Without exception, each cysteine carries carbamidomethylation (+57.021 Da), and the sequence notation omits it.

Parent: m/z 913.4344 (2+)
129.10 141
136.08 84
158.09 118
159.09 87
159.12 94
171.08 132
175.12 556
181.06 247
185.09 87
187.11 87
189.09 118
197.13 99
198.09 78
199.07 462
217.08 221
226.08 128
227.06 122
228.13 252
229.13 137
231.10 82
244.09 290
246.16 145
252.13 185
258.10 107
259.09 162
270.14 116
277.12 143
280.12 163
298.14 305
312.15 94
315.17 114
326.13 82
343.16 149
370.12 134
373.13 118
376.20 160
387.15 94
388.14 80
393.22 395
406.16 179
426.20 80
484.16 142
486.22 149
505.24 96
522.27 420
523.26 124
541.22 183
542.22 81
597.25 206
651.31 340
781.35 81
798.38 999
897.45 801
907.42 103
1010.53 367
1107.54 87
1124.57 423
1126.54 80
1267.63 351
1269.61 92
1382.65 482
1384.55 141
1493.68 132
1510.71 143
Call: ESVQDE(+14.02)NLVFEEFAR
Estimated confidence: 90%
Could also be: nothing close
PTMs: methylation on E6
Monoisotopic mass: 1824.8530 Da
Matched intensity: 71%
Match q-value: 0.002
Protein match: S-arrestin (Sag, P20443)
Location: 367-381
Order taken from the database: E1-S2
Assignments:
y1 175.12
y2 246.16
y3 393.22
y4 522.27
y5 651.31
y6 798.38
y7 897.45
y8 1010.53
y9 1124.57
y10 1267.63
y11 1382.65
y12 1510.71
b2 217.08
y1-NH3 158.09
y2-NH3 229.13
y3-NH3 376.20
y4-NH3 505.24
y6-NH3 781.35
y9-NH3 1107.54
y12-NH3 1493.68
b2-H2O 199.07
b3-H2O 298.14
b4-H2O 426.20
b5-H2O 541.22
a2 189.09
int. SV 187.11
int. VQ 228.13
int. QD 244.09
int. DE(+14.02) 259.09
int. FE 277.12
int. VQD 343.16
int. FEE 406.16
int. VQDE(+14.02) 486.22

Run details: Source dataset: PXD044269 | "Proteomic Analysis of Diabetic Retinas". The sample derives from Mus musculus. The sample: strain: C57BL/6J; material: retina; extract: global proteome (no glycan enrichment). The proteins had been digested by trypsin. Peptides were fragmented with HCD and the spectra were recorded on LTQ Orbitrap Velos.